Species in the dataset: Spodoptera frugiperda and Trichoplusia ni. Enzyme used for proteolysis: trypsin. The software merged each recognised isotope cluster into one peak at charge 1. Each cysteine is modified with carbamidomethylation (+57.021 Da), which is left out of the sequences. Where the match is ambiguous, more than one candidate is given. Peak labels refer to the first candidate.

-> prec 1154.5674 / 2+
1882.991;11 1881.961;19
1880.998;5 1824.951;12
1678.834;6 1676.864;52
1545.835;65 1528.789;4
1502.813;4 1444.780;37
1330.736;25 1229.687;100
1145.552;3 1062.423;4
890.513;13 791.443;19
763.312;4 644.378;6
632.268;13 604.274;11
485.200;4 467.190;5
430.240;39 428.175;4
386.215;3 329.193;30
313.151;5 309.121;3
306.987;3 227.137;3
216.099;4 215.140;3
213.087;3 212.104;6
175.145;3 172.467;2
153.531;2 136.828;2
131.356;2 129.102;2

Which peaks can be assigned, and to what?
{"329.19": "y3", "430.24": "y4", "644.38": "y6", "791.44": "y7", "890.51": "y8", "1229.69": "y11", "1330.74": "y12", "1444.78": "y13", "1545.84": "y14", "1676.86": "y15", "213.09": "b2", "428.18": "b4", "485.20": "b5", "632.27": "b6", "763.31": "b7", "1528.79": "y14-NH3", "309.12": "b3-H2O", "467.19": "b5-H2O", "1062.42": "b10-NH3", "604.27": "a6", "1145.55": "p-H2O 2+", "212.10": "internal PN", "215.14": "internal TI", "216.10": "internal NT", "313.15": "internal PNT"}

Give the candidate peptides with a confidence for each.
DPNTGFMTNTPLEVFTITPGR [confident, 99%]

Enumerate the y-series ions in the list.
y3, y4, y6, y7, y8, y11, y12, y13, y14 and y15.

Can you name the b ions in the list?
b2, b4, b5, b6 and b7.

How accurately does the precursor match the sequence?
Referenced to the computed m/z of 1154.5675, the error is -0.1 ppm.

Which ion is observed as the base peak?
The annotation at m/z 1229.687 is y11, which stands for the last 11 residues (PLEVFTITPGR), charge 1+.